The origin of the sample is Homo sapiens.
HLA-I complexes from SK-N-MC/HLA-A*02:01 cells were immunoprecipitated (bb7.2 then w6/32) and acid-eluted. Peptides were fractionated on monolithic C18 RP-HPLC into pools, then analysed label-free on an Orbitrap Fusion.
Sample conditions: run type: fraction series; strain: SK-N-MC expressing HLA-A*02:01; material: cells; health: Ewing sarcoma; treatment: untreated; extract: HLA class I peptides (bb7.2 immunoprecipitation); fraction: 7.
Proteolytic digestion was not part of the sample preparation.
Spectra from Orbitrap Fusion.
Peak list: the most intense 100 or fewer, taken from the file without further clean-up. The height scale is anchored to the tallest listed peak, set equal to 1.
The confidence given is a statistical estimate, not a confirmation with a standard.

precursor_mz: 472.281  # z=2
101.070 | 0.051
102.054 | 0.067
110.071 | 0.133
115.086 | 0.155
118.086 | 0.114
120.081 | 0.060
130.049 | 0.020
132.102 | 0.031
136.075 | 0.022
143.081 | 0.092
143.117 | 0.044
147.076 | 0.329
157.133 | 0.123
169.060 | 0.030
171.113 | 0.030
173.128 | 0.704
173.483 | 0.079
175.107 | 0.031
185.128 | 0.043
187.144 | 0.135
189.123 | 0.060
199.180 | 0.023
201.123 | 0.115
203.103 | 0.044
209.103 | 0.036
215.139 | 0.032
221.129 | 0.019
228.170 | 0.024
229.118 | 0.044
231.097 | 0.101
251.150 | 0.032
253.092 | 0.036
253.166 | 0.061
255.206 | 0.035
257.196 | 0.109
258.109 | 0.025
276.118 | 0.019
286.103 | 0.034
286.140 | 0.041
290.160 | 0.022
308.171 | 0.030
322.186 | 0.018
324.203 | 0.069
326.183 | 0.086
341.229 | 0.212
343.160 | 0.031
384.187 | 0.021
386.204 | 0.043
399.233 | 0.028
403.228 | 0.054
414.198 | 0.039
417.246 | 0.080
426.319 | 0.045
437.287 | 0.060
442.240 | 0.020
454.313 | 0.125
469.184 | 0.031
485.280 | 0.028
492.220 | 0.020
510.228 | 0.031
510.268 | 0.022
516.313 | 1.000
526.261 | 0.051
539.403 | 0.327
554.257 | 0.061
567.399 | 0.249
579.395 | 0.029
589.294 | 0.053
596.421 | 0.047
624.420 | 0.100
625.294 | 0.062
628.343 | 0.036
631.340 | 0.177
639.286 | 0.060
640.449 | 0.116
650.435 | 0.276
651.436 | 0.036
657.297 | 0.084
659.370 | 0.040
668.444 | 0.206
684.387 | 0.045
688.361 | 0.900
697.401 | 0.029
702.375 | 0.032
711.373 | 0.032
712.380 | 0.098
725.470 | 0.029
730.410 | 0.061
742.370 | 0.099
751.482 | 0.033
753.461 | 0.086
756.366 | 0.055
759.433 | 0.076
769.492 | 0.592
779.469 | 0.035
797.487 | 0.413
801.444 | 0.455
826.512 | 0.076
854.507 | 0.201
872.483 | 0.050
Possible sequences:
- ALRIITEGA (near certain)
Modified residues: none | Molecular formula: C41H74N12O13 | Calculated mass: 942.5498 Da | Intensity explained: 35% | Cleavages seen: 7 of 8 | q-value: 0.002 | Source protein: Protein phosphatase 3 catalytic subunit alpha (PPP3CA, Q08209) | Position in protein: 61-69 | Taxon: Homo sapiens | Measured neutral mass: 942.547 Da | Residues whose order the peaks leave open: A1-L2
Fragment matches:
y2 147.076
y3 276.118
y7 759.433
b2 185.128
b3 341.229
b4 454.313
b5 567.399
b6 668.444
b7 797.487
b8 854.507
y3-18 258.109
b3-17 324.203
b4-17 437.287
b6-18 650.435
b7-18 779.469
a2 157.133
a4 426.319
a5 539.403
a6 640.449
a7 769.492
a8 826.512
imm. E 102.054
b6-18 isotope 651.436